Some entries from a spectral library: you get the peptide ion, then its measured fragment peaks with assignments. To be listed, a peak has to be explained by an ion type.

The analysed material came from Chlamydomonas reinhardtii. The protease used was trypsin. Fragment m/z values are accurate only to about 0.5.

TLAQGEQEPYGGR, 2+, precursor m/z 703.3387
289.26 106 y3
414.28 111 b4
549.26 676 y5
550.30 270 y5 isotope
560.93 341 y10++
596.45 999 y11++
600.28 113 b6
678.33 456 y6
679.17 188 y6 isotope
694.65 572 prec-H2O++
728.39 117 b7
806.43 221 y7
807.45 97 y7 isotope
840.44 92 b8-NH3
857.41 367 b8
858.53 170 b8 isotope
935.55 77 y8
936.51 82 b9-H2O
992.51 456 y9
993.48 350 y9 isotope
1117.65 89 b10
1120.57 90 y10
1191.59 93 y11
Reliability: 99%